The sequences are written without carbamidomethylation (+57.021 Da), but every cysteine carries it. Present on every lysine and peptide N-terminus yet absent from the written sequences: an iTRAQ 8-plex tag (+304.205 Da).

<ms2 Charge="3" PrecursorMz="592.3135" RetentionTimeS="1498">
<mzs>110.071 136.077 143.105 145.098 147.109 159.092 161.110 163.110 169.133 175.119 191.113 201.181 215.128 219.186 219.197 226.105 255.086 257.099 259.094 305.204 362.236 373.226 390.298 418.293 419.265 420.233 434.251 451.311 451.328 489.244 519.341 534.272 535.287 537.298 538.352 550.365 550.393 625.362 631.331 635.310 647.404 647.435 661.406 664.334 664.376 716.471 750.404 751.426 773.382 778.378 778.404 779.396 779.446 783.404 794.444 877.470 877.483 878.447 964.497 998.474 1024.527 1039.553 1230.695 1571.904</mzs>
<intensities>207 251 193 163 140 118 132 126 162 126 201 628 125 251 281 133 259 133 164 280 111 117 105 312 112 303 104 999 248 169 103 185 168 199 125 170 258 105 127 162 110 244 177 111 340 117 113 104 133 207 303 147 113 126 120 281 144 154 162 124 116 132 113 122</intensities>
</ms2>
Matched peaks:
* 110.07 = immonium H
* 175.12 = y1
* 390.30 = a1
* 418.29 = b1
* 664.38 = b3
* 773.38 = y6
* 998.47 = y8
Peptide call: IMDLPQFQGEHR
Assignment confidence: 0.65
Competing matches: other 0.35

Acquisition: organism=Arachis hypogaea. Sample conditions: run type: fraction series; material: shell; extract: high-pH reversed-phase peptide fraction; itraq channels: mixed treatment conditions. Protease: trypsin. The mass spectrometer used for acquisition was TripleTOF 5600.